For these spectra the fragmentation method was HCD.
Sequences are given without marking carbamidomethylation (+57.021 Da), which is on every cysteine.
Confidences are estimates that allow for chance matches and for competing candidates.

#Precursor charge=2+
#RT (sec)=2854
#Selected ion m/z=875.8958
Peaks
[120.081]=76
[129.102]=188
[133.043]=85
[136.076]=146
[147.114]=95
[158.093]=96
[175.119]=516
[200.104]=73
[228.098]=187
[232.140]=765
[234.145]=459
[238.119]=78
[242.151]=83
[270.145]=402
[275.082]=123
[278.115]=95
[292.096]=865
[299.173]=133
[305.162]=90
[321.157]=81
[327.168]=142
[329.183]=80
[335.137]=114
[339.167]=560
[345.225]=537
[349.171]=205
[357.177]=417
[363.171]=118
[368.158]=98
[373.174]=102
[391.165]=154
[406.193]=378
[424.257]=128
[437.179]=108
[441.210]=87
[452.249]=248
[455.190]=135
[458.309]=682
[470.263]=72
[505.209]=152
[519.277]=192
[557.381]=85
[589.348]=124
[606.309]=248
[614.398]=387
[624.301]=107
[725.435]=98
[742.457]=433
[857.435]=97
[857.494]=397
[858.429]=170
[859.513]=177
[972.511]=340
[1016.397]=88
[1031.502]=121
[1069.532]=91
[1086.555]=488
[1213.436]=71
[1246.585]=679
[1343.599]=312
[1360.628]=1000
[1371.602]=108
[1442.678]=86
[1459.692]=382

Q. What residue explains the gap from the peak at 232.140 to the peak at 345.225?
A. The gap is 113.085, which matches leucine or isoleucine (L/I), residue mass 113.084.

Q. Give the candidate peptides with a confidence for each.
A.
* SGM[Oxidation]VNCNDDQGVLLGR (very high, 99%)

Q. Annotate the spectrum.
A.
immonium C(cam): 133.043
y1-NH3: 158.093
y1: 175.119
b3-CH4SO: 228.098
y2: 232.140
NC internal: 275.082
b3: 292.096
b4-CH4SO: 327.168
y3: 345.225
a4: 363.171
b4: 391.165
b5-CH4SO: 441.210
y4: 458.309
b5: 505.209
y5: 557.381
y6: 614.398
y7-NH3: 725.435
y7: 742.457
y9: 972.511
y10-NH3: 1069.532
y10: 1086.555
y11: 1246.585
y12-NH3: 1343.599
y12: 1360.628
y13-NH3: 1442.678
y13: 1459.692

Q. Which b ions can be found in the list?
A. b3, b4 and b5.